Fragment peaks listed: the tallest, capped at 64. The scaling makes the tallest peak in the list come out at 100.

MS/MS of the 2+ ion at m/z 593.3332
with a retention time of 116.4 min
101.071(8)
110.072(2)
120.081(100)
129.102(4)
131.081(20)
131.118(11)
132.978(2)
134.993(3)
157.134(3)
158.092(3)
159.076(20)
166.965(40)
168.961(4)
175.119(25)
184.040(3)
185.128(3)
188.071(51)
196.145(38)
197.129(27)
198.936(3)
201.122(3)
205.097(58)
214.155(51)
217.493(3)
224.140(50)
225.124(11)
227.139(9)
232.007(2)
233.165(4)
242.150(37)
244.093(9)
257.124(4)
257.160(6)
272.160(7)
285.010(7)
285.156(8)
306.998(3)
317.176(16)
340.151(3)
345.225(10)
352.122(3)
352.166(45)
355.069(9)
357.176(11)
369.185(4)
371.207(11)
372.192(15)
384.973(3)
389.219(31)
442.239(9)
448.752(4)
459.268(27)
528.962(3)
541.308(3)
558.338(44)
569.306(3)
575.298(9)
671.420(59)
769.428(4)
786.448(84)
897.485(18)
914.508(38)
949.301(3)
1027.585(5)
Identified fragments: y1 (175.119), y3 (345.225), y4 (459.268), y5 (558.338), y6 (671.420), y7 (786.448), y8 (914.508), y9 (1027.585), b2 (159.076), b3 (272.160), y1-NH3 (158.092), y2-NH3 (257.160), y4-NH3 (442.239), y5-NH3 (541.308), y7-NH3 (769.428), y8-NH3 (897.485), y8-H2O++ (448.752), a2 (131.081), internal VNA (285.156), internal LQD (357.176), imm(Q) (101.071)
Suggested sequence: SALQDIVNAVR, confident, 99%
Modifications: none
Precursor error: +0.4 ppm
Backbone bonds with an ion: 8 of 10
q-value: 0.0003
Precursor neutral mass: 1184.652 Da
Order not fixed by the main ion series: S1-A2, A9-V10

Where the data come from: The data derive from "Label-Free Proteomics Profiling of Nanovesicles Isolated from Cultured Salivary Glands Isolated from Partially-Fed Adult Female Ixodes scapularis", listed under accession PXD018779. The sample was prepared from Ixodes scapularis. Sample details: material: salivary gland extracellular vesicles; time: partially fed adult female, 24 hours ex vivo culture; medium: L15C300 vesicle-free medium; extract: sucrose gradient vesicle fraction. The protease used was trypsin. The mass spectrometer used for acquisition was Q Exactive HF.